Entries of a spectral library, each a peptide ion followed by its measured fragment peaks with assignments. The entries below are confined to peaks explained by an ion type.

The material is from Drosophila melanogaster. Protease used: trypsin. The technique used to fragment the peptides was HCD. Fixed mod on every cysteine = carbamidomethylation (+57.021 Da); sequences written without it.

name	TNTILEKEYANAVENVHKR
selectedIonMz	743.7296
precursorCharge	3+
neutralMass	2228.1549
# peak_mz|relative abundance|ion
102.056|0.193|immonium E
110.072|0.422|immonium H
136.076|0.352|immonium Y
143.118|0.175|internal AV-CO
171.114|0.209|internal AV
175.119|0.670|y1
197.129|0.254|internal TI-H2O
215.140|0.485|internal TI
216.099|0.795|b2
243.134|0.277|internal LE
299.136|0.288|b3-H2O
317.147|0.458|b3
412.221|0.289|b4-H2O
440.274|0.428|y3
539.345|0.152|y4
543.315|0.284|b5
653.389|0.475|y5
779.412|0.185|y13++
782.431|1.000|y6
881.504|0.481|y7
900.478|0.174|y15++
900.975|0.286|y15++ M+1
957.022|0.148|y16++
1066.579|0.317|y9
1137.614|0.180|y10
$$$$
Posterior probability: 99%

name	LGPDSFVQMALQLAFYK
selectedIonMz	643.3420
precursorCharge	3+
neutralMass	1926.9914
# peak_mz|relative abundance|ion
101.072|0.804|immonium Q
104.054|0.995|immonium M
120.082|0.697|immonium F
129.103|0.499|y1-H2O
130.087|0.341|y1-NH3
136.077|0.424|immonium Y
310.178|0.534|y2
357.142|0.371|internal GPDS
457.247|1.000|y3
528.283|0.526|y4
599.285|0.682|b6-H2O
641.369|0.558|y5
716.358|0.366|b7
769.425|0.626|y6
844.424|0.936|b8
882.514|0.940|y7
953.548|0.476|y8
1084.592|0.395|y9
$$$$
Posterior probability: 99%

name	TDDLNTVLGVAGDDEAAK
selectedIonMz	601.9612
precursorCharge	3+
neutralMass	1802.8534
# peak_mz|relative abundance|ion
129.103|1.000|y1-H2O
130.087|0.160|y1-NH3
147.114|0.220|y1
201.124|0.282|y2-NH3
218.151|0.140|y2
228.136|0.129|internal GVA
289.188|0.195|y3
418.232|0.143|y4
533.261|0.159|y5
642.277|0.207|b6-H2O
648.288|0.149|y6
660.289|0.225|b6
705.308|0.670|y7
776.347|0.769|y8
932.437|0.350|y10
1045.521|0.160|y11
$$$$
Posterior probability: 99%